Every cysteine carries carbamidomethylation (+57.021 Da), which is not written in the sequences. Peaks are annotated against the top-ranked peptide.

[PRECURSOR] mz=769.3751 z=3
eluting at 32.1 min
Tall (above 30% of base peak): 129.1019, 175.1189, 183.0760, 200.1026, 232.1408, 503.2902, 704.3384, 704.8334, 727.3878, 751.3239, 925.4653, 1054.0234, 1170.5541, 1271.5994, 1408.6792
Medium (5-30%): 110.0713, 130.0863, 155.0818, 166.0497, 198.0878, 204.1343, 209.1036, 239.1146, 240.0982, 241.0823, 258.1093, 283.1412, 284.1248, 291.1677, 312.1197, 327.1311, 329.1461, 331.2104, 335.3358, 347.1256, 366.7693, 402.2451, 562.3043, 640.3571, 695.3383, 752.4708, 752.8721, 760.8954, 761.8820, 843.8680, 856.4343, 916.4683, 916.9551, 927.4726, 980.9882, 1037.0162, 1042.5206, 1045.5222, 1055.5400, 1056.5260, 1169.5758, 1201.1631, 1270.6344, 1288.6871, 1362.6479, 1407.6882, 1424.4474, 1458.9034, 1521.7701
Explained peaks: imm(H) 110.0713, y1 175.1189, b2-NH3 183.0760, b2 200.1026, y2 232.1408, internal HT 239.1146, internal QE-H2O 240.0982, internal QE 258.1093, b3-NH3 312.1197, b3 329.1461, y3 331.2104, y4 402.2451, y5 503.2902, y6 640.3571, y13++ 704.8334, y7 727.3878, y14-NH3++ 752.8721, y8 856.4343, y17-H2O++ 916.4683, y17-NH3++ 916.9551, y17++ 925.4653, y9 927.4726, y18-NH3++ 980.9882, y19++ 1054.0234, y10 1055.5400, y11 1170.5541, y12 1271.5994, b12-NH3 1362.6479, y13 1408.6792, y14 1521.7701
What it could be: {"AQEQQSLIHTN[Deamidated]QAESHTAVGR": "50%", "AQEQQ[Deamidated]SLIHTNQAESHTAVGR": "25%", "AQEQQSLIHTNQ[Deamidated]AESHTAVGR": "25%"}
The site of the modification is ambiguous.
Protein's organism: Homo sapiens

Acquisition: Sample: Homo sapiens. Conditions of this sample: clinical group: histologically normal; time: adult; material: platelets; extract: SDS-PAGE gel protein fractionation; method: gel fractionation, LTQ Orbitrap Elite; fraction: 15. Cleavage enzyme: trypsin. Fragmentation = HCD.